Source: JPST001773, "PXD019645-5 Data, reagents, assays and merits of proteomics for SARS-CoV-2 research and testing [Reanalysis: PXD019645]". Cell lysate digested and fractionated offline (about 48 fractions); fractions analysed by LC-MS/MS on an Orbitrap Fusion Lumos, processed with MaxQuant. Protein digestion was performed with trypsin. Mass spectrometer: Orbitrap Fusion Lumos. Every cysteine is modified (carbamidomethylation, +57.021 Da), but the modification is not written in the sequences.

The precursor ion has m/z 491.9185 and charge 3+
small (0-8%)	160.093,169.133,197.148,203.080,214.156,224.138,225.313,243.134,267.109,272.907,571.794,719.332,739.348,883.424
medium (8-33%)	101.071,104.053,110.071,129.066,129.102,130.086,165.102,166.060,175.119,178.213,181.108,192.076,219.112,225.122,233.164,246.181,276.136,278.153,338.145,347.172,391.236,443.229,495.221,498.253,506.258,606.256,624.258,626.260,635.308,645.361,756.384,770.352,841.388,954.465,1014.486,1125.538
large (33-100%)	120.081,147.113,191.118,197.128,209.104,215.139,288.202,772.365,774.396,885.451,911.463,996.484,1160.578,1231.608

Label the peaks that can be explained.
147.11 → y1+
278.15 → y2+
391.24 → y3+
506.26 → y4+
635.31 → y5+
772.37 → y6+
885.45 → y7+
443.23 → y7++
1160.58 → y9+
1231.61 → y10+
243.13 → b2+
129.10 → y1-H2O+
130.09 → y1-NH3+
996.48 → y8-NH3+
498.25 → y8-H2O++
225.12 → b2-H2O+
215.14 → a2+
191.12 → AF-CO internal
219.11 → AF internal
267.11 → HE internal
276.14 → FQ internal
347.17 → AFQ internal
495.22 → LHED internal
101.07 → Q immonium
104.05 → M immonium
110.07 → H immonium
120.08 → F immonium

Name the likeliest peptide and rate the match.
- EIAFQLHEDLMK | high, 99%

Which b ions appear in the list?
b2.

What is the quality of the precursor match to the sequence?
m/z calculated: 491.9184. Resulting error: +0.2 ppm.

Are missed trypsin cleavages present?
Missed sites: 0.

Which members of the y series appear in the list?
y1, y2, y3, y4, y5, y6, y7, y9 and y10.